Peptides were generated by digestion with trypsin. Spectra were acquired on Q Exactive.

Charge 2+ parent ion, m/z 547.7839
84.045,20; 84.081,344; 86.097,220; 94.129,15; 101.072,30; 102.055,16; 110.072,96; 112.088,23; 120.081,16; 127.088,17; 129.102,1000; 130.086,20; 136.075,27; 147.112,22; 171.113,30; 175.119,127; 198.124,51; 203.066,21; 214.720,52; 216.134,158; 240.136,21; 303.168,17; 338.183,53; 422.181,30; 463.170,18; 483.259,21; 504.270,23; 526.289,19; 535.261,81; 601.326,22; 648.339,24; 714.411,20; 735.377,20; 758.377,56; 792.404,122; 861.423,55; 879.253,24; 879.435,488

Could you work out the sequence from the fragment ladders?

The precursor at m/z 547.7839, charge 2+, has a neutral mass of 1093.553 Da.

Reading the y ions from the C-terminus, with water plus a proton (19.018) as the start:
y1 175.119: +156.101 = R
y3 422.181: +247.062 = a gap consistent with C(+57.02) + S
y4 535.261: +113.080 = L/I
y5 648.339: +113.078 = L/I
y6 735.377: +87.038 = S
y7 792.404: +57.027 = G
y8 879.435: +87.031 = S
Gap from the last y ion to MH+: 215.13 = a gap consistent with K + S

Beginning at a proton (1.007), read the b ions from the N-terminus:
b2 216.134: +215.127 = a gap consistent with K + S
b3 303.168: +87.034 = S

Result: {215.127}SGSLL{247.062}R, incomplete where a mass is shown. Read L as L or I.

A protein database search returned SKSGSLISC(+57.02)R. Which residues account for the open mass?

215.127 = SK (calculated 215.127)
247.062 = SC(+57.02) (calculated 247.063)
Whole peptide: calculated 1093.555 Da, measured 1093.553.

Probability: 99%
Fragment ions: K-NH3 immonium (84.081); L/I immonium (86.097); R-NH3 immonium (112.088); y1 (175.119); b2-H2O (198.124); b2 (216.134); b3 (303.168); y3 (422.181); y9++ (504.270); y4 (535.261); y5 (648.339); y6 (735.377); y7 (792.404); y8-H2O (861.423); y8 (879.435)